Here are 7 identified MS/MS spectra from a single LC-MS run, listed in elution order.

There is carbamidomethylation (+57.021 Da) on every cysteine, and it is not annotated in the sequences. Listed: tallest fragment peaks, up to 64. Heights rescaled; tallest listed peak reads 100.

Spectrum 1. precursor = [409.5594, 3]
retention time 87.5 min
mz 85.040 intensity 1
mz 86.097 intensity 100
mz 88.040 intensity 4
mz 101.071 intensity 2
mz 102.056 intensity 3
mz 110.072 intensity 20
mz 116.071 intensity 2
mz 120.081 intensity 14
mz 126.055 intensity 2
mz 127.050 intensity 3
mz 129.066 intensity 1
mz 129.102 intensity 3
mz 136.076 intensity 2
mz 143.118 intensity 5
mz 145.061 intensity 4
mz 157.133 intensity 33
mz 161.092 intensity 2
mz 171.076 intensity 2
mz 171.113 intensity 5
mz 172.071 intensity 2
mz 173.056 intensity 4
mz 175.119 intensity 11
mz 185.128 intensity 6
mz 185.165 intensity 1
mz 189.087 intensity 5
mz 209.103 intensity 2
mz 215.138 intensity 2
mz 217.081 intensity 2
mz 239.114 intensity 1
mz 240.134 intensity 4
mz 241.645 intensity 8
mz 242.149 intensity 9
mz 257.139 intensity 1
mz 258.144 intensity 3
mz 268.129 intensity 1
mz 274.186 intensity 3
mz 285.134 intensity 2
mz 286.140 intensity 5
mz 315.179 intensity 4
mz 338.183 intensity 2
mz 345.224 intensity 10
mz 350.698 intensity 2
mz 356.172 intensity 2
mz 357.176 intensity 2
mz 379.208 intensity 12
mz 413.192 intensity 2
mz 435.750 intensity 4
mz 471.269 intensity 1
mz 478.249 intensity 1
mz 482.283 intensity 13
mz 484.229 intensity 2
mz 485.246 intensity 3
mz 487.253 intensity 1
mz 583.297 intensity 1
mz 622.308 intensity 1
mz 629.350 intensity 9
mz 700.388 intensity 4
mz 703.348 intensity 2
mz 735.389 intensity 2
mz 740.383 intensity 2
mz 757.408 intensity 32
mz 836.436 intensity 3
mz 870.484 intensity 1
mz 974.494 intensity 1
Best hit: DGIAIGAFHAVR (prob. 0.99)
Modified residues: none | Precursor mass error: -0.3 ppm | Bond coverage: 10 of 11 | Order taken from the database: D1-G2
Peak identities: 175.12 [y1+], 274.19 [y2+], 345.22 [y3+], 482.28 [y4+], 241.65 [y4++], 629.35 [y5+], 315.18 [y5++], 700.39 [y6+], 350.70 [y6++], 757.41 [y7+], 379.21 [y7++], 870.48 [y8+], 435.75 [y8++], 471.27 [y9++], 173.06 [b2+], 286.14 [b3+], 357.18 [b4+], 740.38 [y7-NH3+], 268.13 [b3-H2O+], 88.04 [a1+], 145.06 [a2+], 258.14 [a3+], 101.07 [int. GA-CO], 129.07 [int. GA], 143.12 [int. GI-CO], 157.13 [int. IA-CO], 171.11 [int. GI], 185.13 [int. IA], 209.10 [int. HA], 242.15 [int. GIA], 257.14 [int. FH-CO], 285.13 [int. FH], 356.17 [int. AFH], 413.19 [int. GAFH], 86.10 [imm. L/I], 110.07 [imm. H], 120.08 [imm. F]
Likely interfering peptide: TSEELVHTLHFYR (4+), giving 189.09 [b2+], 338.18 [y2+], 485.25 [y3+], 622.31 [y4+], 735.39 [y5+], 836.44 [y6+]

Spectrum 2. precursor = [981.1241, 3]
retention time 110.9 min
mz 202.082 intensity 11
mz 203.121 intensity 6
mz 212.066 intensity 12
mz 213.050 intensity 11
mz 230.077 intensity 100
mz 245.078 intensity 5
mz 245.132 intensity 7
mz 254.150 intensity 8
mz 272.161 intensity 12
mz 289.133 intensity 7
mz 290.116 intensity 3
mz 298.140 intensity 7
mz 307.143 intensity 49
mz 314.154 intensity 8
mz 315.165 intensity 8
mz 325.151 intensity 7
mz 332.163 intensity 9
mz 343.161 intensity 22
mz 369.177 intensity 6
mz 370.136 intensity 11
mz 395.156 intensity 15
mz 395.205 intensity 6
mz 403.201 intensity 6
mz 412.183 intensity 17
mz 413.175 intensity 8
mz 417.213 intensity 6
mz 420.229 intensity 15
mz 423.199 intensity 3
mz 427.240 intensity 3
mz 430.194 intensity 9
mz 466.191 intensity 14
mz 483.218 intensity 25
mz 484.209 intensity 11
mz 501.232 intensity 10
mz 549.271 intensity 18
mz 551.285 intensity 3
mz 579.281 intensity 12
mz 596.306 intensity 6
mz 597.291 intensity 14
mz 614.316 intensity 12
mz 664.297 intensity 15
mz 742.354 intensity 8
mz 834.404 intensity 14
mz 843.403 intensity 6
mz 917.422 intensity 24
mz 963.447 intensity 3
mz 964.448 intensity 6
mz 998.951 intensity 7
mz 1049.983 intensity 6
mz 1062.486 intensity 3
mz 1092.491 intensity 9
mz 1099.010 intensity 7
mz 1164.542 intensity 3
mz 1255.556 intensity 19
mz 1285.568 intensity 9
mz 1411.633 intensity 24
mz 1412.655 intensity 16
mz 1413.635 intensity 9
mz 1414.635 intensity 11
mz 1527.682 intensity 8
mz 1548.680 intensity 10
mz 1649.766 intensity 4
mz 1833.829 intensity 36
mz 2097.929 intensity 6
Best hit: DNLSALMVTYPSTHGVYEEGIDEICK (prob. 0.99)
Modified residues: only the fixed ones | Precursor mass error: -0.6 ppm | Bond coverage: 19 of 25 | Order taken from the database: D1-N2, P11-S12, T13-H14, G15-V16, G20-I21, C25-K26
Peak identities: 307.14 [y2+], 420.23 [y3+], 549.27 [y4+], 664.30 [y5+], 834.40 [y7+], 963.45 [y8+], 1092.49 [y9+], 1255.56 [y10+], 1411.63 [y12+], 1649.77 [y14+], 1833.83 [y16+], 917.42 [y16++], 998.95 [y17++], 2097.93 [y18+], 1099.01 [y19++], 1164.54 [y20++], 230.08 [b2+], 343.16 [b3+], 430.19 [b4+], 501.23 [b5+], 614.32 [b6+], 289.13 [y2-H2O+], 290.12 [y2-NH3+], 403.20 [y3-NH3+], 212.07 [b2-H2O+], 213.05 [b2-NH3+], 325.15 [b3-H2O+], 412.18 [b4-H2O+], 483.22 [b5-H2O+], 484.21 [b5-NH3+], 596.31 [b6-H2O+], 597.29 [b6-NH3+], 202.08 [a2+], 315.17 [a3+], 245.08 [int. DE], 245.13 [int. LM], 254.15 [int. LSA-H2O], 272.16 [int. LSA], 314.15 [int. MVT-H2O], 332.16 [int. MVT], 395.21 [int. THGV], 423.20 [int. PSTH]

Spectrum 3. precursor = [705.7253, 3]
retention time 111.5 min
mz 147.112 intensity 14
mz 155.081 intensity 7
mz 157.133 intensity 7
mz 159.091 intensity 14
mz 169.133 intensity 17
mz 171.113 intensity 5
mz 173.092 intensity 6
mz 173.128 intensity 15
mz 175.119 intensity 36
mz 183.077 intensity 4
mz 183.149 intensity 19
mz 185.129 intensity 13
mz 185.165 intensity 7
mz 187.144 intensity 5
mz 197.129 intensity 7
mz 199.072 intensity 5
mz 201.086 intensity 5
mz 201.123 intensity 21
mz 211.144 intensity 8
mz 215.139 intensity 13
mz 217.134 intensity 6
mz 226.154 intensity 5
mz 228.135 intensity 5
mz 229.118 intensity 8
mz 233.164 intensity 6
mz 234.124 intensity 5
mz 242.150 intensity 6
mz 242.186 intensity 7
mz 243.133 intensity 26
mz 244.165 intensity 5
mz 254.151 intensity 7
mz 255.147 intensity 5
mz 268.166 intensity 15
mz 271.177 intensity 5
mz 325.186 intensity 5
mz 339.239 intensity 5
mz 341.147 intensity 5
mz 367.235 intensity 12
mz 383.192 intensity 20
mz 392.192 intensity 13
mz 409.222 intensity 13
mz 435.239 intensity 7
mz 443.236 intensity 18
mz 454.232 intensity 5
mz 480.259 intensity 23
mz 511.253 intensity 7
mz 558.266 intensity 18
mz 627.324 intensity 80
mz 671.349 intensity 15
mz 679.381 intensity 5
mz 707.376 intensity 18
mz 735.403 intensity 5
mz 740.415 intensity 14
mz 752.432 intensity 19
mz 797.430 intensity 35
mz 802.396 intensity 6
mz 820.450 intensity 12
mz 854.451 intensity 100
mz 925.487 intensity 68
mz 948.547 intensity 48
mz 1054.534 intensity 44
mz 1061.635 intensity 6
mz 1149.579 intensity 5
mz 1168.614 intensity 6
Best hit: LKPIGDAGPVIEAGGIFAYAR (prob. 0.99)
Modified residues: none | Precursor mass error: +0.8 ppm | Bond coverage: 13 of 20 | Order taken from the database: L1-K2, I4-G8, P9-V10, Y19-A20
Peak identities: 175.12 [y1+], 409.22 [y3+], 480.26 [y4+], 627.32 [y5+], 740.42 [y6+], 797.43 [y7+], 854.45 [y8+], 925.49 [y9+], 1054.53 [y10+], 242.19 [b2+], 339.24 [b3+], 752.43 [b8+], 948.55 [b10+], 1061.64 [b11+], 392.19 [y3-NH3+], 735.40 [b8-NH3+], 679.38 [b15-H2O++], 155.08 [int. GP], 169.13 [int. PV-CO], 171.11 [int. IG], 173.09 [int. EA-CO], 183.08 [int. EA-H2O], 183.15 [int. PI-CO], 197.13 [int. PV], 201.09 [int. EA], 211.14 [int. PI], 215.14 [int. IE-CO], 226.15 [int. KP], 228.14 [int. GGI], 243.13 [int. IE], 254.15 [int. GPV], 268.17 [int. PIG], 325.19 [int. AGPV], 341.15 [int. DAGP], 367.24 [int. GPVI], 383.19 [int. PIGD], 454.23 [int. PIGDA], 511.25 [int. PIGDAG]

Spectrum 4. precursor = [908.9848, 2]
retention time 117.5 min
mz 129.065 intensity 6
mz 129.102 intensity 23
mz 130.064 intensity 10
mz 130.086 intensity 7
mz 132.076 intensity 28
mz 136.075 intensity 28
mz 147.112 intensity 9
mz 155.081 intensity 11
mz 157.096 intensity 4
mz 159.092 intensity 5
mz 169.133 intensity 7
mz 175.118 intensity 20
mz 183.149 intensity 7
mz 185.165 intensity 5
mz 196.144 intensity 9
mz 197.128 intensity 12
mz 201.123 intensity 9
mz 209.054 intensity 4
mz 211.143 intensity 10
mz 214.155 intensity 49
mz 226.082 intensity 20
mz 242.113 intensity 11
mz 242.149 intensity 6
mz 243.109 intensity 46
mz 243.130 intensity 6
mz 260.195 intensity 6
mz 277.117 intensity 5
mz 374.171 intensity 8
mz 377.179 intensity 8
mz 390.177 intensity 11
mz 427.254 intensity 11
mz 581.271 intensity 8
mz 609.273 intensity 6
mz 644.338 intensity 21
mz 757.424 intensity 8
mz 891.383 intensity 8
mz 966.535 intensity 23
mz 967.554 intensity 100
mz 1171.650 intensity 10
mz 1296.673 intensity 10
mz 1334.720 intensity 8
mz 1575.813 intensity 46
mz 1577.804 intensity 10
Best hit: QIPGSYGFPLLGPISDR (prob. 0.99)
Modified residues: none | Precursor mass error: +1.7 ppm | Bond coverage: 8 of 16 | Order taken from the database: Q1-I2, P3-S5, G7-F8, P9-L10, G12-I14, S15-D16
Peak identities: 175.12 [y1+], 377.18 [y3+], 644.34 [y6+], 757.42 [y7+], 967.55 [y9+], 1171.65 [y11+], 1334.72 [y12+], 1575.81 [y15+], 242.15 [b2+], 214.16 [a2+], 155.08 [int. PG], 183.15 [int. IP-CO], 201.12 [int. IS], 211.14 [int. IP], 242.11 [int. PGS], 136.08 [imm. Y]

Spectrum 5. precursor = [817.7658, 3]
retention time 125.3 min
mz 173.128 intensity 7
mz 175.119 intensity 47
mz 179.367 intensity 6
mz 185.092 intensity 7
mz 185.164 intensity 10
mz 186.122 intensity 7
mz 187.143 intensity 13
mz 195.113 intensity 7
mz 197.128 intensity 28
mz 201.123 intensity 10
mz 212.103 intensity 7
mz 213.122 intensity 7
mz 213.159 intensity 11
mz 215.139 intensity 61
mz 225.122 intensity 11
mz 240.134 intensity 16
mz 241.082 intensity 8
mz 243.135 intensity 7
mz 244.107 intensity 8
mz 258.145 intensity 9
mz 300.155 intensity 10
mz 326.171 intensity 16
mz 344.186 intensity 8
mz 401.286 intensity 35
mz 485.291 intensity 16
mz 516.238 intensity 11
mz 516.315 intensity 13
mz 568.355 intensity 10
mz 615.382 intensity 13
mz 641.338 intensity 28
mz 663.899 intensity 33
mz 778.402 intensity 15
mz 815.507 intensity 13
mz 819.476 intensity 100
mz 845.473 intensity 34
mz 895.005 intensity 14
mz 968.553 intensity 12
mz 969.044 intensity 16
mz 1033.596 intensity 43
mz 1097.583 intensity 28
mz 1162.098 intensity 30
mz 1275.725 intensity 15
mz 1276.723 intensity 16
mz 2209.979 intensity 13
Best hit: KEEEFVFTDIFERPVPSLLR (prob. 0.90)
Modified residues: none | Precursor mass error: -3.7 ppm | Bond coverage: 8 of 19 | Order taken from the database: F7-D9, I10-S17
Peak identities: 175.12 [y1+], 401.29 [y3+], 663.90 [y11++], 845.47 [y14++], 895.01 [y15++], 968.55 [y16++], 1097.58 [y18++], 1162.10 [y19++], 258.15 [b2+], 516.24 [b4+], 568.36 [y5-NH3+], 240.13 [b2-H2O+], 185.09 [b3-H2O++]

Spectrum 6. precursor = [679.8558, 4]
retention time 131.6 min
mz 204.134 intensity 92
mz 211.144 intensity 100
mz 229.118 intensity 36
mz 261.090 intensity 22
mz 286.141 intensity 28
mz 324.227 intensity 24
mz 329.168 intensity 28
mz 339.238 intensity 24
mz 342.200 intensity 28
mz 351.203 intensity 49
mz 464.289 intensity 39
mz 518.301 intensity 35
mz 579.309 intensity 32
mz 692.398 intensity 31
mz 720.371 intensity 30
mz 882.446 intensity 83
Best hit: LKPIIMEEWNENREELIDLFGK (prob. 0.90)
Modified residues: none | Precursor mass error: -0.0 ppm | Bond coverage: 6 of 21 | Order taken from the database: L1-P3, I4-L16, G21-K22
Peak identities: 204.13 [y2+], 351.20 [y3+], 464.29 [y4+], 579.31 [y5+], 692.40 [y6+], 339.24 [b3+], 324.23 [int. PII], 342.20 [int. LID]

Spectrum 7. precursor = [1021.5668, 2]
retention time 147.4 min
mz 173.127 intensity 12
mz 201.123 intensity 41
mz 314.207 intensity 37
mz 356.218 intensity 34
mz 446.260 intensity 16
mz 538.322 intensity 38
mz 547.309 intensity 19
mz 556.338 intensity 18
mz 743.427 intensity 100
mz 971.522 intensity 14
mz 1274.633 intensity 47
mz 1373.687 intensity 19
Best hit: SLLLELVSSELDPVTGLEK (prob. 0.90)
Modified residues: none | Precursor mass error: -0.2 ppm | Bond coverage: 8 of 18 | Order taken from the database: S1-L2, L4-E5, L6-V7, S8-E10, L11-D12, P13-V14, G16-K19
Peak identities: 446.26 [y4+], 547.31 [y5+], 743.43 [y7+], 971.52 [y9+], 1274.63 [y12+], 201.12 [b2+], 314.21 [b3+], 556.34 [b5+], 538.32 [b5-H2O+], 173.13 [a2+], 356.22 [int. LLE]

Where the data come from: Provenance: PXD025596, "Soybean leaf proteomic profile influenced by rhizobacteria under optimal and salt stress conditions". The sample under study is from Glycine max. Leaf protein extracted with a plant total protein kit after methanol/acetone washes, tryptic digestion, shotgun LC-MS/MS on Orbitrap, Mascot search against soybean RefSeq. Sample details: material: leaf; setting: growth chamber, vermiculite; time: 28 days after planting. Protein digestion was performed with trypsin. Instrument = Q Exactive HF.